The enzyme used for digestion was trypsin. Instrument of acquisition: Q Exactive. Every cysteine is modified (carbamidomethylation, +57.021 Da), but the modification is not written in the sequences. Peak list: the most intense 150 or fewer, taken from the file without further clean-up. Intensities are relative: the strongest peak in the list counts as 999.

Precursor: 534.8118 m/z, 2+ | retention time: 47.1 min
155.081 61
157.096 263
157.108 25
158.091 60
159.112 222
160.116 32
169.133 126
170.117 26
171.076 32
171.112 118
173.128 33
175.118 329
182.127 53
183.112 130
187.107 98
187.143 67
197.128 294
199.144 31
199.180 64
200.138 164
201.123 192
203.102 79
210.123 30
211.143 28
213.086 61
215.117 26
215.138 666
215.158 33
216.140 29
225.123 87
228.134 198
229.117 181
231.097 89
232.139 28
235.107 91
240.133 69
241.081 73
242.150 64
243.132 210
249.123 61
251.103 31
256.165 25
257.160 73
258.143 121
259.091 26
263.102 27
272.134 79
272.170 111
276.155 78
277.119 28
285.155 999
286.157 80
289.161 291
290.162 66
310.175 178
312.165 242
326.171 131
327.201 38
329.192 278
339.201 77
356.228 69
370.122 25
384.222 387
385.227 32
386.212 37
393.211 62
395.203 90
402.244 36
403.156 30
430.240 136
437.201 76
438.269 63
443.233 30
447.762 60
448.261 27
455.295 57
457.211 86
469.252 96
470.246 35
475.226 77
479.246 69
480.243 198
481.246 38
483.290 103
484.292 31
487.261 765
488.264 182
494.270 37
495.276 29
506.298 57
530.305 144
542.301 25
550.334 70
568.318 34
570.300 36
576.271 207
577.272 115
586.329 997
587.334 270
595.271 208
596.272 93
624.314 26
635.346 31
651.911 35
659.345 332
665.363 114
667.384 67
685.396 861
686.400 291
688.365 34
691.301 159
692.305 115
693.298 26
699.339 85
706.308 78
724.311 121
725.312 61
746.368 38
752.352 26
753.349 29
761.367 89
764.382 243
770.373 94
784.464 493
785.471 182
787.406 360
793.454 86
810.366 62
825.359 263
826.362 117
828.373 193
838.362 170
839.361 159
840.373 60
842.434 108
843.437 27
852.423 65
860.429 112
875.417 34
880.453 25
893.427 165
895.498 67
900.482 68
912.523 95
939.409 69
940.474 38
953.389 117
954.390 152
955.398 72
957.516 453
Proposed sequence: GVQVVVGTPGR
Confidence: 0.99
Runners-up: none
Theoretical neutral mass: 1067.6087 Da
Cleavages seen: 10 of 10
Neutral mass: 1067.609 Da
Ions assigned: 175.118 [y1], 232.139 [y2], 329.192 [y3], 430.240 [y4], 487.261 [y5], 586.329 [y6], 685.396 [y7], 784.464 [y8], 912.523 [y9], 506.298 [y10++], 157.096 [b2], 285.155 [b3], 384.222 [b4], 483.290 [b5], 157.108 [y1-H2O], 158.091 [y1-NH3], 312.165 [y3-NH3], 469.252 [y5-H2O], 568.318 [y6-H2O], 667.384 [y7-H2O], 895.498 [y9-NH3], 447.762 [y9-H2O++], 257.160 [a3], 356.228 [a4], 455.295 [a5], 240.133 [internal VGT-H2O], 256.165 [internal VVG], 258.143 [internal VGT], 327.201 [internal VQV], 286.157 [b3 iso1], 385.227 [b4 iso1], 448.261 [y9-H2O++ iso1], 484.292 [b5 iso1], 488.264 [y5 iso1], 587.334 [y6 iso1], 686.400 [y7 iso1], 785.471 [y8 iso1]